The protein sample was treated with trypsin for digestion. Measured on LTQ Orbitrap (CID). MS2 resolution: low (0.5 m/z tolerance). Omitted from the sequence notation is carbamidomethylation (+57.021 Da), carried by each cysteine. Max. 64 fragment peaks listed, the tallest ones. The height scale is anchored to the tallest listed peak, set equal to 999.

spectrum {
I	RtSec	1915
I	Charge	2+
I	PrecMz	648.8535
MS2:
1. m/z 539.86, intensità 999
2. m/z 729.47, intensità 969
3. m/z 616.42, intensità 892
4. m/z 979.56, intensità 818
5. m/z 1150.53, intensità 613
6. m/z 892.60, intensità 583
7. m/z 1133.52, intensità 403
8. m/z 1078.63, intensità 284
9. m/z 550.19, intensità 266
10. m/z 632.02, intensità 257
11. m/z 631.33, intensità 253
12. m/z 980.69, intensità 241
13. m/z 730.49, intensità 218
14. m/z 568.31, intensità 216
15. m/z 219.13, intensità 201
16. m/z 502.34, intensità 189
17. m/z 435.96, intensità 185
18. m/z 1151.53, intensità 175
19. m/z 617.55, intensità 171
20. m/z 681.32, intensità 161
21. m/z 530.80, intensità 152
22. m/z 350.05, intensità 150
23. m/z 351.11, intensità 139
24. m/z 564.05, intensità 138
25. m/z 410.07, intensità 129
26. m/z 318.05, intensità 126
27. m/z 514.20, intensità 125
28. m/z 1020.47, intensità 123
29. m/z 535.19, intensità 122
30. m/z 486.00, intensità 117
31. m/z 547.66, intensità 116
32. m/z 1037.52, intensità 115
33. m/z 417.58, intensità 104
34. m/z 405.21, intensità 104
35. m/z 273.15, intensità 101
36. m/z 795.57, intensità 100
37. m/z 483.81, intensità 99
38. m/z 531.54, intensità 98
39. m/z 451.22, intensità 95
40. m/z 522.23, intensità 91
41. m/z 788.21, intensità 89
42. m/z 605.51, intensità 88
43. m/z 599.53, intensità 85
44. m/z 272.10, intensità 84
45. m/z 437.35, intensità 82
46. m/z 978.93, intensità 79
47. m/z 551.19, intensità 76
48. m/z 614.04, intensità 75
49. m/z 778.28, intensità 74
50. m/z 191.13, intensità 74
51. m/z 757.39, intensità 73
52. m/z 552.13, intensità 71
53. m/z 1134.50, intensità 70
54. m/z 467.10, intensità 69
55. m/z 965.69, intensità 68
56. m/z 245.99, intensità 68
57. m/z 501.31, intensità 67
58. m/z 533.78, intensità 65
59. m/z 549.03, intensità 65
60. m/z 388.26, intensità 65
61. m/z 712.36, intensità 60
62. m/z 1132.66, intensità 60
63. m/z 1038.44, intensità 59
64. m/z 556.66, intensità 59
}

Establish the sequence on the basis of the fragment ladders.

Converting the precursor at m/z 648.8535 (2+) to neutral mass gives 1295.692 Da.

y ladder (C-terminus first), start = water + proton (19.018):
y? 388.26: +369.24 = residues left unassigned
y? 502.34: +114.08 = N
y? 616.42: +114.08 = N
y? 729.47: +113.05 = L/I
y? 892.60: +163.13 = Y
y? 979.56: +86.96 = S
y? 1078.63: +99.07 = V
Subtract the last y ion from the whole peptide (MH+): 218.07 = a gap, perhaps A + F, or A + M(+15.99), or M + S

Stepping through the b ions from the N-terminus, beginning from a proton (1.007):
b2 219.13: +218.12 = a gap, perhaps A + F, or A + M(+15.99), or M + S
b? 405.21: +186.08 = a gap, perhaps W, or A + D, or E + G, or S + V
b? 568.31: +163.10 = Y
b? 681.32: +113.01 = L/I
b? 795.57: +114.25 = N
b? 1037.52: +241.95 = a gap, perhaps E + L/I, or K/Q + N
b? 1150.53: +113.01 = L/I
How far from the last b ion to MH+ minus water? 128.16 = K/Q

Given the precursor mass, the b ion at 1037.52 and the y ion at 388.26 break bonds that are 128.07 apart: K/Q

These singly charged ions give only part of the sequence: <gap 218.12>VSYLNN(K/Q)L(K/Q). L stands for leucine or isoleucine, which have the same mass.

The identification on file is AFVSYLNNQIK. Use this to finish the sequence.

218.12 = AF (calculated 218.106)
The whole peptide comes to 1295.687 Da, against 1295.692 measured.

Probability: 99%
Interpreted peaks:
539.86 y(9)²⁺
729.47 y(6)
616.42 y(5)
979.56 y(8)
1150.53 b(10)
892.60 y(7)
1133.52 b(10)-NH3
1078.63 y(9)
980.69 y(8) isotope
730.49 y(6) isotope
568.31 b(5)
219.13 b(2)
502.34 y(4)
1151.53 b(10) isotope
617.55 y(5) isotope
681.32 b(6)
1020.47 b(9)-NH3
1037.52 b(9)
405.21 b(4)
795.57 b(7)
778.28 b(7)-NH3
191.13 a(2)
1134.50 b(10)-NH3 isotope
388.26 y(3)
712.36 y(6)-NH3
1132.66 b(10)-H2O
1038.44 b(9) isotope